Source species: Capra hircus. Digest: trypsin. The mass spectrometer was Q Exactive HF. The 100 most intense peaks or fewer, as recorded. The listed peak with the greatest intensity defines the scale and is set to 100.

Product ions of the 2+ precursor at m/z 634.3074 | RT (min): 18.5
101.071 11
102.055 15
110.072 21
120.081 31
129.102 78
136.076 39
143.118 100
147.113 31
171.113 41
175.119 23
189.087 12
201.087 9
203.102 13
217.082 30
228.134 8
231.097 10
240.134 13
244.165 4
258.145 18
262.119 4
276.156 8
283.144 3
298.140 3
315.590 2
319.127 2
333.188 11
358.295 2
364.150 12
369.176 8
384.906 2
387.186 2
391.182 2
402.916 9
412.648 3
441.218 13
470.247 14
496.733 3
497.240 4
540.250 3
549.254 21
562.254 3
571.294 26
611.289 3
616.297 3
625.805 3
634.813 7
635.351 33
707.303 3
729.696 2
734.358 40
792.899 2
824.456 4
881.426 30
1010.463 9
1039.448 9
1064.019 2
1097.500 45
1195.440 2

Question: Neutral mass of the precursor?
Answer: Mass (neutral) 1266.600 Da, computed as (m/z − 1.00728) × 2.

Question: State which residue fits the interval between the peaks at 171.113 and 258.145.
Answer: Delta = 87.032; match: serine (S) (residue mass 87.032).

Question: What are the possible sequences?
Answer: AVSEFYTHSAR
Assignment confidence: near certain, 99%

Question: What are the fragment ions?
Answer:
| m/z | ion |
|---|---|
| 143.12 | a2 |
| 1097.50 | y9 |
| 171.11 | b2 |
| 734.36 | y6 |
| 136.08 | imm Y |
| 120.08 | imm F |
| 217.08 | internal SE |
| 881.43 | y7 |
| 571.29 | y5 |
| 175.12 | y1 |
| 110.07 | imm H |
| 549.25 | y9^2+ |
| 258.15 | b3 |
| 102.06 | imm E |
| 470.25 | y4 |
| 240.13 | b3-H2O |
| 441.22 | y7^2+ |
| 189.09 | internal SE-CO |
| 364.15 | internal SEF |
| 333.19 | y3 |
| 1010.46 | y8 |
| 369.18 | b4-H2O |
| 540.25 | y9-H2O^2+ |
| 496.73 | y8-H2O^2+ |
| 387.19 | b4 |

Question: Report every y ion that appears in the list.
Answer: y1, y3, y4, y5, y6, y7, y8 and y9.